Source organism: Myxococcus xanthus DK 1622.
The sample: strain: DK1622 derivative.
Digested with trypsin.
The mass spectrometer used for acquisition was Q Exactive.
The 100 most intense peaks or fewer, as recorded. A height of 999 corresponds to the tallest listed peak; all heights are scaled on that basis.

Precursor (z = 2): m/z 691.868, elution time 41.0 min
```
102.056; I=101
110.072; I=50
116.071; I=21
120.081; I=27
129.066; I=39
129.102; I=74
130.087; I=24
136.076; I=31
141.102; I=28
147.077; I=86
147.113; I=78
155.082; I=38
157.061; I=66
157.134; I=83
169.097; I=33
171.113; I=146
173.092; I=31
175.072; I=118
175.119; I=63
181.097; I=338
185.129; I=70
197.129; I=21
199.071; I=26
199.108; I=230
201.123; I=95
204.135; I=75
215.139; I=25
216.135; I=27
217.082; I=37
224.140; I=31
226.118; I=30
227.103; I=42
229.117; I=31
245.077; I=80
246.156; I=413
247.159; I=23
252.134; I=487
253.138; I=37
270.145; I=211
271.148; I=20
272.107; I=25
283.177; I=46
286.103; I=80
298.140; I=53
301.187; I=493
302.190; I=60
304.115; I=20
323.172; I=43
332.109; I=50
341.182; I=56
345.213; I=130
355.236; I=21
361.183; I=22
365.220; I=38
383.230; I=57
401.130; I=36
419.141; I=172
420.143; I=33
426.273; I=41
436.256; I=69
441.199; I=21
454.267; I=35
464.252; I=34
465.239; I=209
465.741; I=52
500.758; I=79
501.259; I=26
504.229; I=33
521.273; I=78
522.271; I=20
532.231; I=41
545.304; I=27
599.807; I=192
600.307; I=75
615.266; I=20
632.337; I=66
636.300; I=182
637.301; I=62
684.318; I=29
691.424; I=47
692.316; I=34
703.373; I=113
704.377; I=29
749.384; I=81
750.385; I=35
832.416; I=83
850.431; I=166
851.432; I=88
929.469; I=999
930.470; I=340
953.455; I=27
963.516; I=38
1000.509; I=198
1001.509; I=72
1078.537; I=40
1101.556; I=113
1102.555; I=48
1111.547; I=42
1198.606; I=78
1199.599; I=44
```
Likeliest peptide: LAPTAPEASALDAR, 0.99
Molecular formula: C59H99N17O21 | Calculated monoisotopic mass: 1381.7201 Da | Matched intensity: 52% | Protein match: DNA methylase adenine-specific domain-containing protein (MXAN_5861, Q1D025) | Protein positions: 295-308 | Taxon: Myxococcus xanthus | Neutral mass: 1381.721 Da | Residues the ladder does not order: L1-A2, A10-L11
Labelled peaks: 102.056 is imm(E) | 157.134 is a2 | 175.119 is y1 | 185.129 is b2 | 246.156 is y2 | 247.159 is y2 iso1 | 252.134 is internal APT-H2O | 253.138 is internal APT-H2O iso1 | 270.145 is internal APT | 271.148 is internal APT iso1 | 298.140 is internal APE | 341.182 is internal APTA | 355.236 is a4 | 361.183 is y3 | 365.220 is b4-H2O | 383.230 is b4 | 426.273 is a5 | 436.256 is b5-H2O | 454.267 is b5 | 465.239 is y9++ | 465.741 is y9++ iso1 | 500.758 is y10++ | 501.259 is y10++ iso1 | 545.304 is y5 | 599.807 is y12++ | 600.307 is y12++ iso1 | 632.337 is y6 | 703.373 is y7 | 704.377 is y7 iso1 | 832.416 is y8 | 929.469 is y9 | 930.470 is y9 iso1 | 1000.509 is y10 | 1001.509 is y10 iso1 | 1101.556 is y11 | 1102.555 is y11 iso1 | 1198.606 is y12
Another precursor seems to contribute: SSEDITLDGYPGK, 2+, precursor 691.33. Ions: 147.113 is y1 | 175.072 is b2 | 204.135 is y2 | 301.187 is y3 | 304.115 is b3 | 419.141 is b4 | 464.252 is y4 | 521.273 is y5 | 636.300 is y6 | 749.384 is y7 | 850.431 is y8 | 963.516 is y9 | 1078.537 is y10